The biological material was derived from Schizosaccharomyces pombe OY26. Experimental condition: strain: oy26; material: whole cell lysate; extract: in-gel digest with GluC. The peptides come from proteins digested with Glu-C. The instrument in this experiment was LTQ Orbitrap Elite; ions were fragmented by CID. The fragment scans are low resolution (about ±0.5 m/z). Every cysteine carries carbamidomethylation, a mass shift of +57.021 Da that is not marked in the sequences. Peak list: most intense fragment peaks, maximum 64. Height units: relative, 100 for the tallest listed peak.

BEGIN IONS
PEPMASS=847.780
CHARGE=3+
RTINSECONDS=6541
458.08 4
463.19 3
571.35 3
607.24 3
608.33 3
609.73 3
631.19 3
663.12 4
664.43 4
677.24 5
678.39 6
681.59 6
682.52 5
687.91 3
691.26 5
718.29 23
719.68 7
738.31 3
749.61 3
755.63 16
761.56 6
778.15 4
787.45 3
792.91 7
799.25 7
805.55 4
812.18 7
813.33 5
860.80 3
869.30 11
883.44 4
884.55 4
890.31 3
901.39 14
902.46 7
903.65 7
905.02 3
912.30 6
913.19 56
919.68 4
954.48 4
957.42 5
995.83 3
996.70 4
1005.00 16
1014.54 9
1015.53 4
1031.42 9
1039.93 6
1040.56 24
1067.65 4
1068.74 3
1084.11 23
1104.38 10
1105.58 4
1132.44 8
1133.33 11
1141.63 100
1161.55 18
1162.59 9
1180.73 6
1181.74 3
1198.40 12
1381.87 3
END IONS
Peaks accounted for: [(463.19, "y4"), (718.29, "y7 +PSA"), (1104.38, "y11"), (1161.55, "y12 +G"), (607.24, "b5"), (678.39, "b6 +A"), (954.48, "b8 +YL"), (1067.65, "b9 +L"), (1180.73, "b10 +L"), (812.18, "b15²⁺"), (869.30, "b16²⁺ +N"), (1005.00, "b19²⁺ +SPS"), (1040.56, "b20²⁺ +A"), (901.39, "y9-H2O"), (1031.42, "b20-H2O²⁺ or b20-NH3²⁺"), (902.46, "y9-H2O isotope"), (1068.74, "b9 isotope"), (1105.58, "y11 isotope"), (1162.59, "y12 isotope"), (1181.74, "b10 isotope")]
First choice: MKYLAAYLLLTVGGKNSPSASDIE [near certain, 99%]
Monoisotopic mass: 2540.3196 Da; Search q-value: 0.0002